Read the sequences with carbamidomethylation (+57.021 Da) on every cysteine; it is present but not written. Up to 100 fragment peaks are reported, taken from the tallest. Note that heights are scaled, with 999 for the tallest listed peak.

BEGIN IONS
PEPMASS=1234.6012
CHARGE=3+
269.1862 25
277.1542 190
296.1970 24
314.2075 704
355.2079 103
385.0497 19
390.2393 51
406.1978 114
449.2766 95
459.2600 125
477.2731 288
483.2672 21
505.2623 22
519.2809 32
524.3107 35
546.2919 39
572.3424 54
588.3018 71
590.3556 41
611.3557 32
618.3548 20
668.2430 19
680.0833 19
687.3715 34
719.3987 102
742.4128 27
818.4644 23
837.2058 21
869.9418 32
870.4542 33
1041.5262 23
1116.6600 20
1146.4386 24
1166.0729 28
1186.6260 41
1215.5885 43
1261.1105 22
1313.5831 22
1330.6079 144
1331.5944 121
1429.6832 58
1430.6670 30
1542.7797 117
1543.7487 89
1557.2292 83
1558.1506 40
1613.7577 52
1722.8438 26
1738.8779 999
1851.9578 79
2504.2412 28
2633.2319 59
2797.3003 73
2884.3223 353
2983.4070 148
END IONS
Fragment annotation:
m/z 355.2079: y3
m/z 483.2672: y4
m/z 611.3557: y5
m/z 742.4128: y6
m/z 1215.5885: y10
m/z 1330.6079: y11
m/z 1429.6832: y12
m/z 1542.7797: y13
m/z 1738.8779: y15
m/z 869.9418: y15 2+
m/z 1851.9578: y16
m/z 1166.0729: y20 2+
m/z 2797.3003: y24
m/z 2884.3223: y25
m/z 2983.4070: y26
m/z 314.2075: b3
m/z 477.2731: b4
m/z 590.3556: b5
m/z 719.3987: b6
m/z 818.4644: b7
m/z 1313.5831: y11-NH3
m/z 296.1970: b3-H2O
m/z 459.2600: b4-H2O
m/z 572.3424: b5-H2O
m/z 449.2766: a4
m/z 277.1542: LY internal
m/z 390.2393: ILY internal
m/z 406.1978: YIE internal
m/z 505.2623: YIEV internal
m/z 519.2809: LYIE internal
m/z 524.3107: PVLVD internal
Sequence: SILYIEVSYDSTSYNDLPVLVDESQEMKQHAK
Estimated confidence: near certain, 99%
Lower-ranked matches: none in contention
PTMs: none | Molecular formula: C163H253N39O57S | Calculated monoisotopic mass: 3700.7818 Da | Protein: Putative CPISPR-associated protein Cas7 (cas7-1, A0A060HS64) | Protein's organism: Nitrososphaera viennensis | Precursor neutral mass: 3700.782 Da | Residues whose order the peaks leave open: S1-L3, Y9-T12, S13-D16, P18-V19, E23-E26, H30-K32

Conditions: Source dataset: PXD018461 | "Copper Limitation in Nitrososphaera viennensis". The sample comes from Nitrososphaera viennensis EN76. Digestion protease: trypsin. Which instrument? Q Exactive Plus. The peak lists were processed by MaxQuant, which moves fragments of known charge to their 1+ m/z.